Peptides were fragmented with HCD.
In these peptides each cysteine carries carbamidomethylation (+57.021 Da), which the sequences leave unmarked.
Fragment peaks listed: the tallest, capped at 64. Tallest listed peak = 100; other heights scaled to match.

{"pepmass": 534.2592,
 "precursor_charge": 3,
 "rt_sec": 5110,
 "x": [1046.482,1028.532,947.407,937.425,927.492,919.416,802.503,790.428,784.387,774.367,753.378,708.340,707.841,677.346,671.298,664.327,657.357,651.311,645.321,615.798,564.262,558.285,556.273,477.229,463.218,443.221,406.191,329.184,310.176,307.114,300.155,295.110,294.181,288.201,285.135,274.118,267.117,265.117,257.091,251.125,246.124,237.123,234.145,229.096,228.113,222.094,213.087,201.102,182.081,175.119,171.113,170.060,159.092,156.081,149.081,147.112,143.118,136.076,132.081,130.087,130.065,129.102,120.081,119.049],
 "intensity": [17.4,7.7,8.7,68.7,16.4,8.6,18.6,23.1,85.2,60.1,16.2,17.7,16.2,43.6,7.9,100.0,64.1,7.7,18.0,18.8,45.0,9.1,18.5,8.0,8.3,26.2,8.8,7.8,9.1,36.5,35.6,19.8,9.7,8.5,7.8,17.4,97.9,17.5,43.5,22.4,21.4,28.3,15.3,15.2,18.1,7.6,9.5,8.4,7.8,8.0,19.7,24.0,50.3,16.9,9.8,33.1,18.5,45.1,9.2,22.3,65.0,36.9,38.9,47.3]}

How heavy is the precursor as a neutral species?
The neutral mass is 1599.756 Da, from (m/z − 1.00728) × 3.

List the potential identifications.
1. WSPDSTHLLSASGDK, secure, 99%

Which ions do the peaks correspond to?
147.11 → y1
406.19 → y4
477.23 → y5
564.26 → y6
677.35 → y7
790.43 → y8
927.49 → y9
1028.53 → y10
558.29 → y11(2+)
615.80 → y12(2+)
664.33 → y13(2+)
443.22 → y13(3+)
707.84 → y14(2+)
274.12 → b2
129.10 → y1-H2O
130.09 → y1-NH3
246.12 → a2
651.31 → PDSTHL internal
159.09 → imm. W
708.34 → y14(2+) iso1